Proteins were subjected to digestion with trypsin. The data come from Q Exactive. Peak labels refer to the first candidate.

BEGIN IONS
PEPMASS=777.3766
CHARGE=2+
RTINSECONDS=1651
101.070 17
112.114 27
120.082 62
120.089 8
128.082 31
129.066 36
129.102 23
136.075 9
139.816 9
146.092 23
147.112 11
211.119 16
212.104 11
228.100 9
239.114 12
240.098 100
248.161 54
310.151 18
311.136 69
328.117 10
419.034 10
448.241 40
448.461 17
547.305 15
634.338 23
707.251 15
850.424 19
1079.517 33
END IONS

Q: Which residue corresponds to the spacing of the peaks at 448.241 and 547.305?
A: The observed gap, 99.064, agrees with the residue mass of valine (V), 99.068.

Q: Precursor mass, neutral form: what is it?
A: 1552.739 Da. Working: subtract the proton mass 1.00728 from the m/z, then multiply by 2.

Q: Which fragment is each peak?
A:
- 101.07: a1
- 120.08: imm. F
- 129.10: y1-18
- 147.11: y1
- 239.11: b2-18
- 240.10: b2-17
- 248.16: y2
- 310.15: b3-18
- 311.14: b3-17
- 448.24: y4
- 547.31: y5
- 634.34: y6
- 850.42: y8
- 1079.52: y10

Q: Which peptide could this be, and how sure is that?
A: QQAFTQSESVAETK (very strong, 99%)

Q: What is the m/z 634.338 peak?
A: Ion y6 is the peak at m/z 634.338: the last 6 residues (SVAETK), charge 1+.

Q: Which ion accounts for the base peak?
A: The ion at m/z 240.098 is b2-17, corresponding to the first 2 residues (QQ), charge 1+ after loss of ammonia.

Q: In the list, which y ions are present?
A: y1, y2, y4, y5, y6, y8 and y10.